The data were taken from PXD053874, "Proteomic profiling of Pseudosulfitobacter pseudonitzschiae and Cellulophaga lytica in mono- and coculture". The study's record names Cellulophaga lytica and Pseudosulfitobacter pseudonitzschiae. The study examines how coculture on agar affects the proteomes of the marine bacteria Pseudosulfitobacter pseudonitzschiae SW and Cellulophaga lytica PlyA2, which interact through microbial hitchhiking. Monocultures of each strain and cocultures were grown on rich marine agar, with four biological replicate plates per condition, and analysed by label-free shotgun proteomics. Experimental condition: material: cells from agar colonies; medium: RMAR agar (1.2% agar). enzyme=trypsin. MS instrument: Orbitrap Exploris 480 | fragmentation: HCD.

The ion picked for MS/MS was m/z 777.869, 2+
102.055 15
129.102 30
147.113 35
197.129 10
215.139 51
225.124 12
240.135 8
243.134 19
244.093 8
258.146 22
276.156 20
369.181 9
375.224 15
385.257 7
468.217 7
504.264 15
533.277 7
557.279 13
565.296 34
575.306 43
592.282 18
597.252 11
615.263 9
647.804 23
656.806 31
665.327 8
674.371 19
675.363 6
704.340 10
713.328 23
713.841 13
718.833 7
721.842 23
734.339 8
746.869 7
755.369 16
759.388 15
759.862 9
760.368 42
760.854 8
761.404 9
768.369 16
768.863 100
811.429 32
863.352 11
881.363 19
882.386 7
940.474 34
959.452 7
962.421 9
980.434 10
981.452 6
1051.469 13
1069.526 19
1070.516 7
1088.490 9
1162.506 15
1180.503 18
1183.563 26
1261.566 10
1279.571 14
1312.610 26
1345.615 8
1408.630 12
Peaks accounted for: a1 at 102.055 | y1-H2O at 129.102 | y1 at 147.113 | a2 at 215.139 | b2-H2O at 225.124 | b2 at 243.134 | internal-EN at 244.093 | y2-H2O at 258.146 | y2 at 276.156 | y3 at 375.224 | b4-H2O at 468.217 | y4 at 504.264 | y5 at 575.306 | y10++ at 592.282 | b5-H2O at 597.252 | b5 at 615.263 | y11-H2O++ at 647.804 | y11++ at 656.806 | y6 at 674.371 | y12-H2O++ at 704.340 | parent-H2O++ at 768.863 | y7 at 811.429 | b7-H2O at 863.352 | b7 at 881.363 | y8 at 940.474 | b8-H2O at 962.421 | b8 at 980.434 | b9 at 1051.469 | y9 at 1069.526 | b10-H2O at 1162.506 | b10 at 1180.503 | y10 at 1183.563 | b11-H2O at 1261.566 | b11 at 1279.571 | y11 at 1312.610 | b12 at 1408.630
Proposed peptide: ELENEEHVAEVEK (prob. 0.99)
Modified residues: none
Molecular formula: C65H103N17O27
Calculated mass: 1553.7209 Da
Bonds covered: 11 of 12
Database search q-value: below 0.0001
Stretches of unproven order: E1-L2